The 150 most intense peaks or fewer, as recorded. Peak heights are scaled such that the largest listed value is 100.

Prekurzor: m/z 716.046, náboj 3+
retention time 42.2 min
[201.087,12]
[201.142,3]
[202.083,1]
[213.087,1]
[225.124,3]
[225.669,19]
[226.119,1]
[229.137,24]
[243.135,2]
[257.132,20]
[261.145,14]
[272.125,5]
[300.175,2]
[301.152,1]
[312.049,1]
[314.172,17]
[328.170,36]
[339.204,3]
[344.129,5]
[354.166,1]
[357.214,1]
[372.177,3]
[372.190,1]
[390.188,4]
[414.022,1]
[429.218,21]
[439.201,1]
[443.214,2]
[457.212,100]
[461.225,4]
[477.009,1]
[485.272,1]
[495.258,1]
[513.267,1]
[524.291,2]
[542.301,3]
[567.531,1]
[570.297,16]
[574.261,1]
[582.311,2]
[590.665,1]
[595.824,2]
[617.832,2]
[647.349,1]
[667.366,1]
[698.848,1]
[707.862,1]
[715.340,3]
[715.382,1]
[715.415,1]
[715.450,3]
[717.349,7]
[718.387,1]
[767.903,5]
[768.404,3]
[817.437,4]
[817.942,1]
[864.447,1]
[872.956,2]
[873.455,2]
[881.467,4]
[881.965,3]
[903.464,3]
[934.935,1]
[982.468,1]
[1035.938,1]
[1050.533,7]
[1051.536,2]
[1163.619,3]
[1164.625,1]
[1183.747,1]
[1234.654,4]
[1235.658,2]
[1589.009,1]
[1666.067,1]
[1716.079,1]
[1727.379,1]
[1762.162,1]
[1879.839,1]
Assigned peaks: 647.349 y6; 718.387 y7 +A; 903.464 y9 +NA; 1050.533 y10 +F; 1163.619 y11 +I; 582.311 y11 2+; 1234.654 y12 +A; 617.832 y12 2+; 667.366 y13 2+ +V; 767.903 y15 2+ +SN; 817.437 y16 2+ +V; 881.467 y17 2+ +Q; 201.087 b2 +EA; 272.125 b3 +A; 513.267 b5 +IQ; 872.956 y17-NH3 2+; 495.258 b5-H2O; 485.272 a5; 768.404 y15 2+ iso1; 817.942 y16 2+ iso1; 873.455 y17-NH3 2+ iso1; 881.965 y17 2+ iso1; 1051.536 y10 iso1; 1164.625 y11 iso1; 1235.658 y12 iso1
Likeliest peptide: EAAIQVSNVAIFNAATGKADR (90%)
Modified residues: none | Matched intensity: 18% | Bond coverage: 12 of 20 | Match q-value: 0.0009 | Neutral mass: 2145.116 Da | Order not fixed by the main ion series: E1-A2, S7-N8, N13-A14, T16-R21

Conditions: Digest: trypsin. MS instrument: Orbitrap Exploris 480 | fragmentation: HCD.